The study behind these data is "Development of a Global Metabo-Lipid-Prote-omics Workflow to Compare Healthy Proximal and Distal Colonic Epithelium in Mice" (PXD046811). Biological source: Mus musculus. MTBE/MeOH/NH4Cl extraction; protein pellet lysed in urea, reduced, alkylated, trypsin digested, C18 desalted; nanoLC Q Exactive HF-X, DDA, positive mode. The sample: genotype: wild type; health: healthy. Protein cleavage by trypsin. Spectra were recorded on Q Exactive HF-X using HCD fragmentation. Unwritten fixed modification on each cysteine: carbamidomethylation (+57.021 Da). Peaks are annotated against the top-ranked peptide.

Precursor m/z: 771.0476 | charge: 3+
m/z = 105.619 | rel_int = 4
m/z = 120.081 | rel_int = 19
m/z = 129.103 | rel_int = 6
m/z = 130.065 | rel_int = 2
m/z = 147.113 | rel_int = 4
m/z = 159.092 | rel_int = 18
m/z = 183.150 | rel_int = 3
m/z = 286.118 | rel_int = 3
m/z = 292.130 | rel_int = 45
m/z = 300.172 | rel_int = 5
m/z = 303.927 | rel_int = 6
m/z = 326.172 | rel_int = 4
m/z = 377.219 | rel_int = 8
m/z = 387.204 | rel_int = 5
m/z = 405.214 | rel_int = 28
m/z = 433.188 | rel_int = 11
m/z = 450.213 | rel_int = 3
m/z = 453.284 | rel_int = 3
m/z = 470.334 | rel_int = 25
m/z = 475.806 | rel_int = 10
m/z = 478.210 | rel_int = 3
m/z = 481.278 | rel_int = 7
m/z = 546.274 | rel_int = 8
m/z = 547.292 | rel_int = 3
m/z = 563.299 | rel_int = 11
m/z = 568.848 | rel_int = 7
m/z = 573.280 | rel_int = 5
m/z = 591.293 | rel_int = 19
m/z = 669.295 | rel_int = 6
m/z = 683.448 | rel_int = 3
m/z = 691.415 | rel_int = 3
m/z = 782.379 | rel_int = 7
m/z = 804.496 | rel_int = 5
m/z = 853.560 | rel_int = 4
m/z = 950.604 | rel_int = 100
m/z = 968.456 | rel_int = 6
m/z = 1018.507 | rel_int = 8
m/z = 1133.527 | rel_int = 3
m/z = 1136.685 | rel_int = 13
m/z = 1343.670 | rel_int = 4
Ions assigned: 1018.507 -> y8 | 1133.527 -> y9 | 1343.670 -> y11 | 669.295 -> b7 | 782.379 -> b8 | 968.456 -> b9 | 120.081 -> imm. F | 159.092 -> imm. W
Proposed peptides:
1) DRGGPADIWPLDPLNGEWFR	0.90
Modified residues: none
Precursor mass error: +1.2 ppm
Bond coverage: 5 of 19
Protein: N-acylethanolamine-hydrolyzing acid amidase (Naaa, Q9D7V9)
Position in protein: 269-288
Species: Mus musculus
Measured neutral mass: 2310.121 Da
Another precursor seems to contribute: SGFLWPGLNVPLIK/2 at m/z 770.95, with 147.113 -> y1 | 292.130 -> b3 | 405.214 -> b4 | 470.334 -> y4 | 591.293 -> b5 | 950.604 -> y9 | 1136.685 -> y10